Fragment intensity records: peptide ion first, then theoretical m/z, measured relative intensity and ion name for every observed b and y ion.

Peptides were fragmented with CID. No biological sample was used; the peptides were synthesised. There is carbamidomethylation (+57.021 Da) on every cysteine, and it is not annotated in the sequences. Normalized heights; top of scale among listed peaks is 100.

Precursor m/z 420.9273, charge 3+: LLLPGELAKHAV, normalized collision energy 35
227.175 12 b2
340.259 3 b3
461.261 32 y9(2+)
517.803 100 y10(2+)
574.345 6 y11(2+)

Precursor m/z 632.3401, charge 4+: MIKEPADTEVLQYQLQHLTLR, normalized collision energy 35
245.132 7 b2
320.200 4 y5(2+)
335.683 1 b6(2+)
373.227 2 b3
384.230 2 y6(2+)
389.251 2 y3
393.197 4 b7(2+)
433.910 5 y10(3+)
440.772 12 y7(2+)
443.721 7 b8(2+)
471.605 27 y11(3+)
502.335 7 y4
504.801 35 y8(2+)
508.242 36 b9(2+)
547.642 4 y13(3+)
557.776 57 b10(2+)
581.325 19 y14(3+)
586.333 35 y9(2+)
599.322 2 b5
614.318 46 b11(2+)
619.667 3 y15(3+)
639.394 3 y5
643.346 3 y16(3+)
650.362 54 y10(2+)
670.359 10 b6
675.697 3 y17(3+)
678.347 13 b12(2+)
706.904 79 y11(2+)
718.711 2 y18(3+)
756.438 100 y12(2+)
759.879 9 b13(2+)
761.409 85 y19(3+)
767.452 3 y6
785.386 10 b7
799.104 44 y20(3+)
820.960 24 y13(2+)
823.908 8 b14(2+)
871.483 15 y14(2+)
880.536 4 y7
886.434 4 b8
928.997 10 y15(2+)
944.480 3 b16(2+)
1013.009 2 b17(2+)
1015.477 15 b9
1077.563 1 y18(2+)
1114.545 10 b10
1227.629 2 b11

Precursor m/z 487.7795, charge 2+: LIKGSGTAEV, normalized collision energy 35
227.175 28 b2
247.129 5 y2
318.166 3 y3
355.270 7 b3
364.719 2 b8(2+)
374.695 2 y8(2+)
412.292 1 b4
419.214 2 y4
429.240 85 b9(2+)
431.237 5 y9(2+)
476.235 4 y5
499.324 4 b5
556.345 1 b6
620.289 13 y7
657.393 7 b7
728.430 20 b8
748.384 100 y8
857.473 25 b9
861.468 3 y9

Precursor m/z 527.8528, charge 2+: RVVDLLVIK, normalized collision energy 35
260.197 29 y2
348.724 5 b6(2+)
359.265 8 y3
398.258 8 b7(2+)
470.272 65 b4
472.349 4 y4
583.356 10 b5
585.433 52 y5
696.440 47 b6
700.460 2 y6
795.509 100 b7
799.529 2 y7
898.597 3 y8
908.593 48 b8

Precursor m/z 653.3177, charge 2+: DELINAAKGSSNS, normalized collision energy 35
220.093 2 y2
245.077 20 b2
290.140 5 y6(2+)
307.125 9 y3
358.161 48 b3
451.178 14 y5
471.245 41 b4
500.259 5 b10(2+)
531.283 14 y11(2+)
543.775 14 b11(2+)
579.273 39 y6
585.288 9 b5
595.804 5 y12(2+)
600.796 30 b12(2+)
721.348 23 y8
727.362 30 b7
835.390 100 y9
855.457 18 b8
912.479 5 b9
948.474 30 y10
999.511 41 b10
1061.559 7 y11
1086.543 14 b11

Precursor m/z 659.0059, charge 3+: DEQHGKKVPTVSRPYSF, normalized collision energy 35
245.077 3 b2
253.118 3 y2
373.135 3 b3
378.687 1 y6(2+)
412.206 15 b7(2+)
428.222 1 y7(2+)
461.741 81 b8(2+)
510.194 19 b4
513.234 8 y4
527.272 100 y9(2+)
560.791 11 b10(2+)
567.216 10 b5
576.806 23 y10(2+)
610.325 26 b11(2+)
640.854 22 y11(2+)
669.336 5 y5
695.311 13 b6
704.901 3 y12(2+)
731.892 13 b13(2+)
733.412 16 y13(2+)
756.367 36 y6
801.941 38 y14(2+)
823.406 21 b7
855.436 46 y7
861.950 9 b15(2+)
865.970 2 y15(2+)
905.466 46 b16(2+)
922.474 38 b8
956.484 28 y8
1053.536 82 y9
1152.605 5 y10

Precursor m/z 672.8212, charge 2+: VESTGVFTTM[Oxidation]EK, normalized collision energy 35
229.118 14 b2
276.155 2 y2
316.150 5 b3
386.681 2 y6(2+)
417.198 5 b4
423.191 9 y3
436.215 1 y7(2+)
464.726 1 y8(2+)
474.219 7 b5
515.250 4 y9(2+)
524.238 30 y4
558.766 21 y10(2+)
573.288 24 b6
623.287 12 y11(2+)
625.286 32 y5
720.356 6 b7
772.355 100 y6
821.404 4 b8
871.423 19 y7
922.452 3 b9
928.444 34 y8
1029.492 16 y9
1069.487 5 b10
1116.524 59 y10
1198.530 2 b11

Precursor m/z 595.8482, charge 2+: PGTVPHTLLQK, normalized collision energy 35
256.129 9 b3
275.171 3 y2
355.198 16 b4
388.255 3 y3
418.753 8 y7(2+)
452.250 2 b5
458.766 2 b9(2+)
468.287 1 y8(2+)
501.340 3 y4
518.811 4 y9(2+)
522.795 6 b10(2+)
547.322 6 y10(2+)
589.309 3 b6
602.387 3 y5
690.357 2 b7
739.446 4 y6
803.441 5 b8
836.499 100 y7
916.525 8 b9
935.567 4 y8
1036.615 2 y9
1044.584 12 b10
1093.636 1 y10